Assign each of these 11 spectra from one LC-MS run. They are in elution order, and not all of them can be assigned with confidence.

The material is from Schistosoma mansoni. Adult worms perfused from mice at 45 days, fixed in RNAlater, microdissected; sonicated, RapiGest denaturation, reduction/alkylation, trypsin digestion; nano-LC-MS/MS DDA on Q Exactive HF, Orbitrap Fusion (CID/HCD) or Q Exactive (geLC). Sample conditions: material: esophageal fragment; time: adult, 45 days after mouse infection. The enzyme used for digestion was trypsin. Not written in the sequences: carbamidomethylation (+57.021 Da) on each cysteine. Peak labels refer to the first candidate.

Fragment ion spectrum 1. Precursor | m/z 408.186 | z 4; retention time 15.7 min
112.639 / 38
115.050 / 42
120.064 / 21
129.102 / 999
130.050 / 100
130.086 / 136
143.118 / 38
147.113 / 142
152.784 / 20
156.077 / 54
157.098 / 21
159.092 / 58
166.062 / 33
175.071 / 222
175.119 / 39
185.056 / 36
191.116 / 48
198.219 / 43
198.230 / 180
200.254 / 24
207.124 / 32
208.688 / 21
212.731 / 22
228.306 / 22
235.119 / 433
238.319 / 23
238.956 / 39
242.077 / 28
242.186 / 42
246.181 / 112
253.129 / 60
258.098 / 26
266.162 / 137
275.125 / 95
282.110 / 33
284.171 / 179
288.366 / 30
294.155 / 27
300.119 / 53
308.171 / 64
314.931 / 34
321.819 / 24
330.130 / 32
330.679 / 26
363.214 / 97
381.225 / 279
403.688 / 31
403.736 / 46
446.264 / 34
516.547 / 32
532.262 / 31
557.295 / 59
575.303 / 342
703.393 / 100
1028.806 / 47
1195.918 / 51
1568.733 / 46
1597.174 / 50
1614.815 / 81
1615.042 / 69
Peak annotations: no assignments
Proposed sequence: unassigned

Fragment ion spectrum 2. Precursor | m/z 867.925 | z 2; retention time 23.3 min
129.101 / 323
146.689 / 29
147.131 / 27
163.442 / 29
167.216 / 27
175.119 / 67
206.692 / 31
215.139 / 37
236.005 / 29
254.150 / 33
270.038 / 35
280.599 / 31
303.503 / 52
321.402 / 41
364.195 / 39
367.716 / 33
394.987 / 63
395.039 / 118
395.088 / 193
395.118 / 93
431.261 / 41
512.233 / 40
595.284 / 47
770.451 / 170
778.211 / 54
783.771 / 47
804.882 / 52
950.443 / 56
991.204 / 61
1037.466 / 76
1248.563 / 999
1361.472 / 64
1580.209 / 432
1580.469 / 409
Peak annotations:
ion	m/z
y1	175.119
y9	950.443
y10	1037.466
y12	1248.563
b2	215.139
b3-H2O	254.150
Proposed sequence: LTGSKPNSSGVSGEMQR
Reliability: fairly confident, 90%
Formula: C69H119N23O27S
Bonds covered: 5 of 16
Taxon: Schistosoma mansoni

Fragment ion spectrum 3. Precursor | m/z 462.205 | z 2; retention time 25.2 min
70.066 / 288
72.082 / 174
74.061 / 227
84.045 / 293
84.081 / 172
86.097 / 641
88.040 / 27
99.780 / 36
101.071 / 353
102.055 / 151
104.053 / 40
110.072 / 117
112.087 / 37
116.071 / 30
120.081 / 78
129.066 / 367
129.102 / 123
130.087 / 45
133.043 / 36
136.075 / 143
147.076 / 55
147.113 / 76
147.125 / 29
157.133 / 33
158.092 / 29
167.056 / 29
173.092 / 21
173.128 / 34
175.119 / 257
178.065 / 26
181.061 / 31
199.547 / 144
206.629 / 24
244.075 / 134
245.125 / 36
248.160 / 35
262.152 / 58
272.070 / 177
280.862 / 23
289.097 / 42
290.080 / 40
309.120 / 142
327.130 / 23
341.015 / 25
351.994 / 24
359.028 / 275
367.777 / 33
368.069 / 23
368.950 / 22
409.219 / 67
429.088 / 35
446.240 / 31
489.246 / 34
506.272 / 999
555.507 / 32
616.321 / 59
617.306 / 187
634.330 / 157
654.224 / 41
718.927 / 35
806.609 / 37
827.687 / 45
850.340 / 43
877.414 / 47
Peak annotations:
ion	m/z
y1	175.119
y2	262.152
y3	409.219
y4	506.272
y5	634.330
b2	290.080
y1-NH3	158.092
y2-NH3	245.125
y4-NH3	489.246
y5-H2O	616.321
y5-NH3	617.306
b2-H2O	272.070
a1	102.055
imm(P)	70.066
imm(E-H2O)	84.045
imm(Q)	101.071
imm(R-NH3)	112.087
imm(F)	120.081
imm(C(cam))	133.043
Proposed sequence: ECQPFSR
Reliability: fairly confident, 95%
Formula: C38H58N12O13S
Bonds covered: 5 of 6
Taxon: Schistosoma mansoni

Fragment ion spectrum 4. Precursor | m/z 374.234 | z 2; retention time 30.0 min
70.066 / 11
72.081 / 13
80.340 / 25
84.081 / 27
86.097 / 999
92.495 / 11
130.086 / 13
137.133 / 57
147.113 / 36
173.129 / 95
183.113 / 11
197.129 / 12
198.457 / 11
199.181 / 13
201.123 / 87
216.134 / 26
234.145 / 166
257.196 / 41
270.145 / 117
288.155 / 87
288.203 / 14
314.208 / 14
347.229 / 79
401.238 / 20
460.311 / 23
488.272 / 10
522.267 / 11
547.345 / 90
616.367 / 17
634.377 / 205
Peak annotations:
ion	m/z
y1	147.113
y2	234.145
y3	347.229
y4	460.311
y5	547.345
y6	634.377
b2	201.123
b3	288.155
b4	401.238
y1-NH3	130.086
y2-H2O	216.134
y6-H2O	616.367
b2-H2O	183.113
b3-H2O	270.145
a2	173.129
internal SLI	314.208
imm(K-NH3)	84.081
imm(L/I)	86.097
Proposed sequence: ISSLISK
Reliability: fairly confident, 95%
Formula: C33H62N8O11
Bonds covered: 6 of 6

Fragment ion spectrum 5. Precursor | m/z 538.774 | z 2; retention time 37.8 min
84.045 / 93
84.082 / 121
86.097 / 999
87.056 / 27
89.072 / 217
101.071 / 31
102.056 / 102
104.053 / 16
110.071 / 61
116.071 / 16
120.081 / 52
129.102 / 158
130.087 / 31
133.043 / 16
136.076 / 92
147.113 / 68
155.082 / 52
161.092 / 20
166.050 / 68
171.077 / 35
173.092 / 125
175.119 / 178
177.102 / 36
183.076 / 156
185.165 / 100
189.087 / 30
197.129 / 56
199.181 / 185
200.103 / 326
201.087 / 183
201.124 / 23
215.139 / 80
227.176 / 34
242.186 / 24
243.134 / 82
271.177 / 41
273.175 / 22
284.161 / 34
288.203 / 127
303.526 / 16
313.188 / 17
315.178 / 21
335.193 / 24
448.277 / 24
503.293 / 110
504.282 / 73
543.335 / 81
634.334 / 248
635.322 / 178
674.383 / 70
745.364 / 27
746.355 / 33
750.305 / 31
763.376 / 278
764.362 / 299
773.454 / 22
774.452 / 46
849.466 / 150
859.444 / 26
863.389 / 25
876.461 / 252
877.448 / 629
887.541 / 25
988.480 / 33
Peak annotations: no assignments
Proposed sequence: no confident match

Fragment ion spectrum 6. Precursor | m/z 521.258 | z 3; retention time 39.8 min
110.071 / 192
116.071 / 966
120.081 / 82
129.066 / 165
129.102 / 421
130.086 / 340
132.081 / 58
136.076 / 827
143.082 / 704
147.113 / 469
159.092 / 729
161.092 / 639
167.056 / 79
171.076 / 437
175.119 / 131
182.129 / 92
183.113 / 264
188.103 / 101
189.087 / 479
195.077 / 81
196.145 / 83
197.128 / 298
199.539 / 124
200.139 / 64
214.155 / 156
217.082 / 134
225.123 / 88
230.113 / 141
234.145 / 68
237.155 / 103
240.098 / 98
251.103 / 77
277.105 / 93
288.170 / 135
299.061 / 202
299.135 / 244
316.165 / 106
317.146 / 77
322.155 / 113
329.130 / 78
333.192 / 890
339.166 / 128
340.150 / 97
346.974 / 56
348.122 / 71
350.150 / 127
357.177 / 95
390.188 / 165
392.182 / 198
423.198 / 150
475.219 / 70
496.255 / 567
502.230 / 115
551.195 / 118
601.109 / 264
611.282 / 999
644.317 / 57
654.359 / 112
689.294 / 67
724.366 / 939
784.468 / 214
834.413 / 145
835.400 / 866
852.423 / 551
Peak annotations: no assignments
Proposed sequence: no confident match
Seems to contain ions of: STQIDYWK (2+, m/z 520.76): y1 147.113, b2 189.087, b3 317.146, y2 333.192, y3 496.255, y4 611.282, y5 724.366, y6 852.423

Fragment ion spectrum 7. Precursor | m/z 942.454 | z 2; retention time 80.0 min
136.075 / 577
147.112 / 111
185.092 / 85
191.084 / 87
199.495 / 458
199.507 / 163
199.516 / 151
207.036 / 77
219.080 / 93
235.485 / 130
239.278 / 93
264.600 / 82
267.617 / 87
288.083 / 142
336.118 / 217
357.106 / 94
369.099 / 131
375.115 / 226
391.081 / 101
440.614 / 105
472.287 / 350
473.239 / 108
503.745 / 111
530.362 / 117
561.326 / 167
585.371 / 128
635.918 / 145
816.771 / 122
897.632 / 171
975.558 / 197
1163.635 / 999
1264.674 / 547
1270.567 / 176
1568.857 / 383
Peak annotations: no assignments
Proposed sequence: none found

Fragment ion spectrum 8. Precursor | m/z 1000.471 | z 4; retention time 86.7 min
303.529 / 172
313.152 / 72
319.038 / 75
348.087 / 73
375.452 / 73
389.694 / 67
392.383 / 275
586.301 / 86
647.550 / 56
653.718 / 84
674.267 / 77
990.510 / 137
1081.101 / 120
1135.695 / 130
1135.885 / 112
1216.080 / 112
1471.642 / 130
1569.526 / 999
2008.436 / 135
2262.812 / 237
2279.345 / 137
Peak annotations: no assignments
Proposed sequence: not identified

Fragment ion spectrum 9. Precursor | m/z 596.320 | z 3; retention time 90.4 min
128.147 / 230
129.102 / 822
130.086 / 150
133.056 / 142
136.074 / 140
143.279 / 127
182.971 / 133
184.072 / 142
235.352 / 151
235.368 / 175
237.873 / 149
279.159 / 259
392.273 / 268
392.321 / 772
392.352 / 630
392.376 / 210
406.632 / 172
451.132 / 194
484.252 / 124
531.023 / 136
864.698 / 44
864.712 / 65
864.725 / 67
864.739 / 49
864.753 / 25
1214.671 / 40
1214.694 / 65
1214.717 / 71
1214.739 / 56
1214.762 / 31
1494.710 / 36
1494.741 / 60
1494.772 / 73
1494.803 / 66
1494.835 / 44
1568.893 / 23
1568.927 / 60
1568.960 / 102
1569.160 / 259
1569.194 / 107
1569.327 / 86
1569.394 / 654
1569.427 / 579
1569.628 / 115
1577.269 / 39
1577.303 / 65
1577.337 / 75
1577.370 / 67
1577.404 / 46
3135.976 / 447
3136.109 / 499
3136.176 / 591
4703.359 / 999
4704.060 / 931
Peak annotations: no assignments
Proposed sequence: none found

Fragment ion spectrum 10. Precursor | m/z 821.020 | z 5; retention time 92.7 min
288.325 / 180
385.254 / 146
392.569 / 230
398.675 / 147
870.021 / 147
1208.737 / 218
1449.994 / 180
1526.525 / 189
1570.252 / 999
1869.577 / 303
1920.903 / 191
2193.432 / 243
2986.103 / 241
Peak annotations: no assignments
Proposed sequence: unidentified

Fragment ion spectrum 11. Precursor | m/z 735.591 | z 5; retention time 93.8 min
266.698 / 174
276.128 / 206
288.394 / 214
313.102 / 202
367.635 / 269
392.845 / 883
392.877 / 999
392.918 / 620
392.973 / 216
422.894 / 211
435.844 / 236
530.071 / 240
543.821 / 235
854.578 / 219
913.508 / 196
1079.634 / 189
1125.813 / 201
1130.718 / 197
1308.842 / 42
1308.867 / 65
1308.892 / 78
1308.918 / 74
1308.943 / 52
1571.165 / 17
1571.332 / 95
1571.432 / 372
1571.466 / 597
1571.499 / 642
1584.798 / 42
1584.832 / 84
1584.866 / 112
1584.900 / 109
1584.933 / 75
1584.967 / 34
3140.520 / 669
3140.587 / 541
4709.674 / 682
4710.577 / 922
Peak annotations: no assignments
Proposed sequence: no confident match